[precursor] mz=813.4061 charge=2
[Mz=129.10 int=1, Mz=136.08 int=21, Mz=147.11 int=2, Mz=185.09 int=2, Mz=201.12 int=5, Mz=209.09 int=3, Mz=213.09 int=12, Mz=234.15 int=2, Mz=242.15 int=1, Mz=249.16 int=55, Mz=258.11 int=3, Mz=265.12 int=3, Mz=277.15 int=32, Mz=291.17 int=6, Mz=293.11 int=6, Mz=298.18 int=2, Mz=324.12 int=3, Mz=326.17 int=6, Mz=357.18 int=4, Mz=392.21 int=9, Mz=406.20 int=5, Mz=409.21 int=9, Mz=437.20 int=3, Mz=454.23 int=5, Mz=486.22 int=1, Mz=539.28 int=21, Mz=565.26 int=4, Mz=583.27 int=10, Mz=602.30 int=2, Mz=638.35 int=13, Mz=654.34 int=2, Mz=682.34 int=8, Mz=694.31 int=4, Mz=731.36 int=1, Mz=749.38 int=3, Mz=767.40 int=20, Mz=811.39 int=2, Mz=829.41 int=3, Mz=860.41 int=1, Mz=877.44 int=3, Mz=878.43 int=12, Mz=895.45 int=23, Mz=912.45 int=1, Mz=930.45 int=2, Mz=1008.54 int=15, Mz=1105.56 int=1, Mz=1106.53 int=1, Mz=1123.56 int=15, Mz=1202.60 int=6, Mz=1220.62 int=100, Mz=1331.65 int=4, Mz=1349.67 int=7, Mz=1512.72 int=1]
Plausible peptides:
1) LYEPDIQEVFTGSK (99%)
Calculated monoisotopic mass: 1624.7985 Da
Backbone bonds with an ion: 13 of 13
Observed mass: 1624.798 Da
Residues whose order the peaks leave open: none
Ion assignments:
y11: 1220.62
a2: 249.16
b2: 277.15
y8: 895.45
y5: 539.28
immonium Y: 136.08
y7: 767.40
y10: 1123.56
y9: 1008.54
y6: 638.35
PD internal: 213.09
y8-NH3: 878.43
PDIQE internal: 583.27
y4: 392.21
PDIQEV internal: 682.34
y12: 1349.67
YE internal: 293.11
PDI internal: 326.17
y3: 291.17
y11-H2O: 1202.60
PDIQ internal: 454.23
b3: 406.20
DIQ internal: 357.18
y12-H2O: 1331.65
y7-H2O: 749.38
y8-H2O: 877.44
QE internal: 258.11
YE-CO internal: 265.12
PD-CO internal: 185.09
y2: 234.15
y11-NH3(2+): 602.30
y1: 147.11
b6: 731.36
y1-H2O: 129.10
y10-H2O: 1105.56
IQ internal: 242.15
y13: 1512.72
DIQE internal: 486.22
y10-NH3: 1106.53

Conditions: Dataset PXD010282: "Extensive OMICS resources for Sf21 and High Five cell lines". The study's record names Spodoptera frugiperda and Trichoplusia ni. Conditions of this sample: strain: High Five; material: cells; extract: tryptic peptides, high pH reversed-phase prefractionated; method: MaxQuant Andromeda peak list, HCD FTMS. Proteolysis: trypsin. Peaks come from MaxQuant's processed lists, in which most multiply charged fragments are given as 1+.